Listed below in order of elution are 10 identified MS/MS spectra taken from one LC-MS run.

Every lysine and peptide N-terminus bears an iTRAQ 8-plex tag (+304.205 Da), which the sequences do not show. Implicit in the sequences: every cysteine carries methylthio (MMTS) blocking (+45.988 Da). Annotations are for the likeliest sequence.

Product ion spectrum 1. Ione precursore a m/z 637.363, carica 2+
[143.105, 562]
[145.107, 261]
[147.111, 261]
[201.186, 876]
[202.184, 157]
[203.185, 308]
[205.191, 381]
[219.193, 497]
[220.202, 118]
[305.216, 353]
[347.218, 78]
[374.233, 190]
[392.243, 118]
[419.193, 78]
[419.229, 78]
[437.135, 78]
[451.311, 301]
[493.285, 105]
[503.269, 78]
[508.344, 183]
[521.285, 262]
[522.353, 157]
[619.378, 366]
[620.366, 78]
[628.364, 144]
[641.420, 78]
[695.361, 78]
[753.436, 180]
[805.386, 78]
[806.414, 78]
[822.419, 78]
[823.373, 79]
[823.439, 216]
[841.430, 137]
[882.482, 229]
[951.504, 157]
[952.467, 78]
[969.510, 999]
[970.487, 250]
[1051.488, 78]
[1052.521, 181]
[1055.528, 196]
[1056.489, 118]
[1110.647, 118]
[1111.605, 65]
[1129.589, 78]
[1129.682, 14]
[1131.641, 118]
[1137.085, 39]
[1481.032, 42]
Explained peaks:
mz,ion
451.311,y1 +K
522.353,y2 +A
882.482,y6
392.243,b1 +S
493.285,b2 +T
695.361,b4 +DS
805.386,b6-18
628.364,precursor-18^2+
Possible sequences: {"STDSGAK": 0.90}
Modifications: only the fixed ones | Precursor neutral mass: 1272.711 Da | Stretches of unproven order: D3-S4

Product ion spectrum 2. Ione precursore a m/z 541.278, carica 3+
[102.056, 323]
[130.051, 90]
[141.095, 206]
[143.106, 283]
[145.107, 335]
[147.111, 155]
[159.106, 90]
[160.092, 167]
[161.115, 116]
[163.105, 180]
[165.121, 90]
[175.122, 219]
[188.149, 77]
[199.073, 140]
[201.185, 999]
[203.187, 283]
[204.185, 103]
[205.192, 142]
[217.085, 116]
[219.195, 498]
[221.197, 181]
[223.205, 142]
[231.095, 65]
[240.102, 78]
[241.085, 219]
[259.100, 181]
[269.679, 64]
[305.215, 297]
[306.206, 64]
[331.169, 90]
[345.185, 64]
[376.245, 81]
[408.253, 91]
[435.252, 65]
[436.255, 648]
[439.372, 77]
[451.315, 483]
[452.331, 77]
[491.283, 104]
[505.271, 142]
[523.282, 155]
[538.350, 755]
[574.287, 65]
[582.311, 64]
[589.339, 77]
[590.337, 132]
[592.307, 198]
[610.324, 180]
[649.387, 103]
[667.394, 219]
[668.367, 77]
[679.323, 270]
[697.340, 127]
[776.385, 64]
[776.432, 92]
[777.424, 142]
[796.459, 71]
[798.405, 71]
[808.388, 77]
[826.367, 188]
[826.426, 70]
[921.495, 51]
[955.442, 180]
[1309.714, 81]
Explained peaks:
mz,ion
451.315,y1 +K
538.350,y2 +S
269.679,y2^2+
667.394,y3 +E
436.255,b1 +M
523.282,b2 +S
610.324,b3 +S
697.340,b4 +S
955.442,b6 +EE
649.387,y3-18
505.271,b2-18
592.307,b3-18
808.388,b5-18
408.253,a1
582.311,a3
102.056,imm. E
305.215,intact tag
Possible sequences: {"MSSSEEESK": 0.99}
Modifications: only the fixed ones | Precursor neutral mass: 1620.812 Da | Stretches of unproven order: none

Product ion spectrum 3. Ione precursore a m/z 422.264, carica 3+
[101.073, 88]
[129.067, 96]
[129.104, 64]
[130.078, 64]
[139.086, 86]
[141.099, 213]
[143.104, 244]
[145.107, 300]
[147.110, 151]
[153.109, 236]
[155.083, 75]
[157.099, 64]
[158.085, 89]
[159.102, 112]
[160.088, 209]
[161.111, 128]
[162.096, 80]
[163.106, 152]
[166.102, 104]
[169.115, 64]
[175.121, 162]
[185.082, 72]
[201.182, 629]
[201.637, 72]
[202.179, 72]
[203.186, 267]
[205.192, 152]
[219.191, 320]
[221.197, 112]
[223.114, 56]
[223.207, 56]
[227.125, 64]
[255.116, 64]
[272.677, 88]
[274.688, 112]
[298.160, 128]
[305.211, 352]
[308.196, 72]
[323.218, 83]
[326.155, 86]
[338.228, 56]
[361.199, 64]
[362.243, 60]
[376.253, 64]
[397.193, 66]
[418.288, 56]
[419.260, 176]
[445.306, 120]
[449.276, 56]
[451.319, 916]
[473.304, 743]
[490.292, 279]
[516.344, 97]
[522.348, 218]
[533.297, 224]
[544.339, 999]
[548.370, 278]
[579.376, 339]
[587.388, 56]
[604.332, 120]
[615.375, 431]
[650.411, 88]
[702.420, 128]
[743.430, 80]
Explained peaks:
mz,ion
451.319,y1 +K
522.348,y2 +A
579.376,y3 +G
650.411,y4 +A
473.304,b2 +PA
544.339,b3 +A
615.375,b4 +A
743.430,b6 +AG
445.306,a2
516.344,a3
305.211,intact tag
Possible sequences: {"PAAAAGAK": 0.85}
Modifications: only the fixed ones | Precursor neutral mass: 1263.770 Da | Stretches of unproven order: P1-A2

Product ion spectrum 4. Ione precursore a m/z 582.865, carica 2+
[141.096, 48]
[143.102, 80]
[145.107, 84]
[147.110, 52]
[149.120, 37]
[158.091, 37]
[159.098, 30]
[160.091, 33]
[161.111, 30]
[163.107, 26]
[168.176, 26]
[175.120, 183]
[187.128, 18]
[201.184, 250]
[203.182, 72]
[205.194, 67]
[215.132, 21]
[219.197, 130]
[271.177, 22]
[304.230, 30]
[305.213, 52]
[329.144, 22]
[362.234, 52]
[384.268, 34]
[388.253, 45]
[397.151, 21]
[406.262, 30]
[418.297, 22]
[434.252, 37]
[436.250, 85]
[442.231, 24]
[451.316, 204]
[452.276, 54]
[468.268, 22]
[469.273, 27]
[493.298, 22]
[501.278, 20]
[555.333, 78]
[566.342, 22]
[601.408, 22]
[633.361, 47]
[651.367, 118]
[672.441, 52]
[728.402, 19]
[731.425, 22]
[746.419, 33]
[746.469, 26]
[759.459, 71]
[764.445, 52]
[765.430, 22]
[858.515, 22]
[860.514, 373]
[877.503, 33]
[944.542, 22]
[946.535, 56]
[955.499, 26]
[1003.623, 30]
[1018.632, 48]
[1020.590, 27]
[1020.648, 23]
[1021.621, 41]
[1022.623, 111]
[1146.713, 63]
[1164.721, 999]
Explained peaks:
mz,ion
175.120,y1 +R
601.408,y5
672.441,y6 +A
759.459,y7 +S
406.262,b1 +T
493.298,b2 +S
651.367,b4 +AS
764.445,b5 +I
158.091,y1-17
271.177,y2-17
384.268,y3-17
633.361,b4-18
305.213,intact tag
Possible sequences: {"TSASIILR": 0.99}
Modifications: only the fixed ones | Precursor neutral mass: 1163.715 Da | Stretches of unproven order: none

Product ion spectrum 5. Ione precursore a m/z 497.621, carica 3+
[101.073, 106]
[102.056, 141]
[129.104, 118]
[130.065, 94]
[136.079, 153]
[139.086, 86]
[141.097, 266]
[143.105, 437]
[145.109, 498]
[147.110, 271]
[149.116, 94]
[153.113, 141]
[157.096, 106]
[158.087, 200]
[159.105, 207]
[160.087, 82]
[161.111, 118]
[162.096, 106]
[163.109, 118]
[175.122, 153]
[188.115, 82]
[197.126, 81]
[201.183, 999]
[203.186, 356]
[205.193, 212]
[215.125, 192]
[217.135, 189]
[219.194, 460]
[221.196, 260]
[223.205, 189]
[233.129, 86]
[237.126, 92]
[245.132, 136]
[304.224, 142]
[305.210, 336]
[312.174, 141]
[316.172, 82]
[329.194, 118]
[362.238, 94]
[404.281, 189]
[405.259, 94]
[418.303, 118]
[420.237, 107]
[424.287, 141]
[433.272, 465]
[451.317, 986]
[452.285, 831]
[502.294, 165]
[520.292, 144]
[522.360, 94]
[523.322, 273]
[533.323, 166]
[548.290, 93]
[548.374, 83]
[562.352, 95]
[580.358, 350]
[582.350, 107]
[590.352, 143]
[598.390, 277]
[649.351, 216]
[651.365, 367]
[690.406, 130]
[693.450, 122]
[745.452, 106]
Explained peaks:
mz,ion
451.317,y1 +K
580.358,y2 +E
693.450,y3 +L
520.292,y6^2+ +AQM(+15.99)
452.285,b1 +F
523.322,b2 +A
651.365,b3 +Q
562.352,y2-18
424.287,a1
102.056,imm. E
Possible sequences: {"FAQM(+15.99)LEK": 0.99}
Modifications: oxidation on M4 | Precursor neutral mass: 1489.841 Da | Stretches of unproven order: none

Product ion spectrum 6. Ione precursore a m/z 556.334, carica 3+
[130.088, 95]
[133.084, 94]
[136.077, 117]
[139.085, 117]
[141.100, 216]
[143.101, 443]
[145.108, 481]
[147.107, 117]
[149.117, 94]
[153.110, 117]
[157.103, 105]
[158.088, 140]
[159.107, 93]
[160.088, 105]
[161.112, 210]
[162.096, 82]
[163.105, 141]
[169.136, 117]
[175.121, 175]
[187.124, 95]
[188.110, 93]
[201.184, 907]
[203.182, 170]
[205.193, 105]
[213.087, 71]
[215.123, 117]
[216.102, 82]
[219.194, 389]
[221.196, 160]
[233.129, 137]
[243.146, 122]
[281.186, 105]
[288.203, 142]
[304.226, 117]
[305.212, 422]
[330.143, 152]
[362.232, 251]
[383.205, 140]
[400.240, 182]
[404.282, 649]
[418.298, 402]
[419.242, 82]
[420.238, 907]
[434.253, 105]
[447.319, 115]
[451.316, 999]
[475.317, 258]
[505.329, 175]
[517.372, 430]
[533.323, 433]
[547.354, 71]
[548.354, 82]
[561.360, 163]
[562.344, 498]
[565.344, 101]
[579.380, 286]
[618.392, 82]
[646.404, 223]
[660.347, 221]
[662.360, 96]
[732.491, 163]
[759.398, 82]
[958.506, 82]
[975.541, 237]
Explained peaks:
mz,ion
451.316,y1 +K
579.380,y2 +Q
420.238,b1 +D
533.323,b2 +L
646.404,b3 +L
975.541,b7
562.344,y2-17
958.506,b7-17
505.329,a2
330.143,int NTGG
305.212,intact tag
Possible sequences: {"DLLNTGGIQK": 0.99}
Modifications: only the fixed ones | Precursor neutral mass: 1665.980 Da | Stretches of unproven order: N4-G7

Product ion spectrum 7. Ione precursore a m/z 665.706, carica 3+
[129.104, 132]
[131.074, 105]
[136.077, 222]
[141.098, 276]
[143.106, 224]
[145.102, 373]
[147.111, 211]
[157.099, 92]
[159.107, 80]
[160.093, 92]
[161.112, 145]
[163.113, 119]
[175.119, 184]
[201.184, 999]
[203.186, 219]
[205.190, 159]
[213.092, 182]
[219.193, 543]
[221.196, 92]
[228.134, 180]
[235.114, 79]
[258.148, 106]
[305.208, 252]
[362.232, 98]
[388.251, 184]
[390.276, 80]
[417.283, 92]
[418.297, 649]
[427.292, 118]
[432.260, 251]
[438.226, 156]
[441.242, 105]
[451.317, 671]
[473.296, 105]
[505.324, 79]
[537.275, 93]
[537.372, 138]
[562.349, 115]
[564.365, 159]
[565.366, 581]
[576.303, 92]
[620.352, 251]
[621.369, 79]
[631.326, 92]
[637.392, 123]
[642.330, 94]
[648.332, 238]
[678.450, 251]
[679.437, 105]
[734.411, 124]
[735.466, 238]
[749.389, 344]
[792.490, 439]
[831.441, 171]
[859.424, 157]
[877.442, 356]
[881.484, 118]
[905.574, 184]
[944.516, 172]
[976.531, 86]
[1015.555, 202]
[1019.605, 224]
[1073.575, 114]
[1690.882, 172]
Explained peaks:
mz,ion
175.119,y1 +R
432.260,y4 +SGL
648.332,y6 +SE
749.389,y7 +T
877.442,y8 +Q
418.297,b1 +L
565.366,b2 +F
678.450,b3 +I
735.466,b4 +G
792.490,b5 +G
905.574,b6 +L
1019.605,b7 +N
859.424,y8-18
537.275,y10-17^2+
1690.882,b14-17
537.372,a2
228.134,int IGG
Possible sequences: {"LFIGGLNVQTSESGLR": 0.90}
Modifications: only the fixed ones | Precursor neutral mass: 1994.096 Da | Stretches of unproven order: S11-E12, S13-L15

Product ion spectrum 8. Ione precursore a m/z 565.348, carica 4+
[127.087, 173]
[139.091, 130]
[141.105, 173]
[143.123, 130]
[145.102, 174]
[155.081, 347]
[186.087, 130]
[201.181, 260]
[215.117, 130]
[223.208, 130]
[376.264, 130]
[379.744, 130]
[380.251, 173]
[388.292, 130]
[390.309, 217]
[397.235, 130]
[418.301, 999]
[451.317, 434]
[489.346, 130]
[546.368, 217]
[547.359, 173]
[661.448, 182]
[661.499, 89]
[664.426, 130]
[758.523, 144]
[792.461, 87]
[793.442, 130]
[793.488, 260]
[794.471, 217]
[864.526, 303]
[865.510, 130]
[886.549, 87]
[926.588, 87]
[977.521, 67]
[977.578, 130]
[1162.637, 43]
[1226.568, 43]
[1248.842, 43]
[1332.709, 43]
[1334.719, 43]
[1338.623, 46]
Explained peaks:
mz,ion
451.317,y1 +K
661.448,y3 +PL
758.523,y4 +P
926.588,y6 +PA
418.301,b1 +L
664.426,b3 +FV
793.488,b4 +E
864.526,b5 +A
977.578,b6 +L
547.359,b2-18
390.309,a1
127.087,int GP-28
155.081,int GP
186.087,int GQ
Possible sequences: {"LFVEALGQIGPAPPLK": 0.99}
Modifications: only the fixed ones | Precursor neutral mass: 2257.363 Da | Stretches of unproven order: F2-V3, G7-G10, P11-A12, P14-L15

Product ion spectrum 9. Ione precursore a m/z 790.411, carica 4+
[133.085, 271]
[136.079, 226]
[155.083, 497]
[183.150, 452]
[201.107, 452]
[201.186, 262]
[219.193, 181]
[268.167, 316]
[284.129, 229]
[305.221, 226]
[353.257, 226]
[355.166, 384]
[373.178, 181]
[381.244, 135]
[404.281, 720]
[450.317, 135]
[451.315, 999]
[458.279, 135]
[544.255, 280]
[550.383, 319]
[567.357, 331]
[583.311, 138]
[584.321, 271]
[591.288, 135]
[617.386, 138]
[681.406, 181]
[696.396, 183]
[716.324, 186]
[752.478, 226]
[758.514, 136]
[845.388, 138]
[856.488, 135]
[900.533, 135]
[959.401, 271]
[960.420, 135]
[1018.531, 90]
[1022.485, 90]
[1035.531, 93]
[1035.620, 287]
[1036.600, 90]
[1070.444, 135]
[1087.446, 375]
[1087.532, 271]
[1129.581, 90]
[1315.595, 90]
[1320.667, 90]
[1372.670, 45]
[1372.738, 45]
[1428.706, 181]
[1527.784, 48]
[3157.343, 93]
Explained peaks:
mz,ion
451.315,y1 +K
550.383,y2 +V
752.478,y4 +AM
404.281,b1 +V
845.388,b4 +YCE
1315.595,b8
1070.444,b6-17
268.167,int PIG
583.311,int PIGLSD
Possible sequences: {"VYCENQPMLPIGLSDIPGEAMVK": 0.90}
Modifications: only the fixed ones | Precursor neutral mass: 3157.615 Da | Stretches of unproven order: Y2-E4, N5-M8, L9-E19, A20-M21

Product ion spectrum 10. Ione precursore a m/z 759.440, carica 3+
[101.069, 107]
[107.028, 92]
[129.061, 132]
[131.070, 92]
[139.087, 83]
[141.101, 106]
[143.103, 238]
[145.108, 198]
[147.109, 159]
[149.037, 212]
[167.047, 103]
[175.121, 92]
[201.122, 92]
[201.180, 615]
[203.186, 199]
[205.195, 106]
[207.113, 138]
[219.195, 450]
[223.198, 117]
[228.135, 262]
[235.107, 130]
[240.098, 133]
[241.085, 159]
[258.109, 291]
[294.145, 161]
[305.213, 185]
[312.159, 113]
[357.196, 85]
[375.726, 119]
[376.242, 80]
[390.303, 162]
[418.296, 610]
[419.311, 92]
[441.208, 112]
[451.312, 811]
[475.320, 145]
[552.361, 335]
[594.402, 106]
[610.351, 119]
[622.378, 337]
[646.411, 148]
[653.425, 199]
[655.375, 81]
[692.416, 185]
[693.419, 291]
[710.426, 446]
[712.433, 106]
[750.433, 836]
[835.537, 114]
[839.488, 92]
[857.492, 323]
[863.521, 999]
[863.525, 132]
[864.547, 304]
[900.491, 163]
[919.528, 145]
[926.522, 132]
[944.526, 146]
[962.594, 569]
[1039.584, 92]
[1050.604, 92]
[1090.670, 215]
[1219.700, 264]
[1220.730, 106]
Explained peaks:
mz,ion
451.312,y1 +K
552.361,y2 +T
653.425,y3 +T
710.426,y4 +G
857.492,y5 +F
944.526,y6 +S
418.296,b1 +L
475.320,b2 +G
622.378,b3 +F
693.419,b4 +A
750.433,b5 +G
863.525,b6 +L
962.594,b7 +V
1090.670,b8 +Q
1219.700,b9 +E
692.416,y4-18
839.488,y5-18
926.522,y6-18
1039.584,y7-18
390.303,a1
594.402,a3
201.122,int IS
207.113,int SF-28
228.135,int VQ
235.107,int SF
101.069,imm. Q
Possible sequences: {"LGFAGLVQEISFGTTK": 0.99}
Modifications: only the fixed ones | Precursor neutral mass: 2275.298 Da | Stretches of unproven order: none

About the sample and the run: Sample organism: Homo sapiens. Sample conditions: strain: Calu-3; material: cells. The proteins had been digested by trypsin. Acquired on TripleTOF 5600.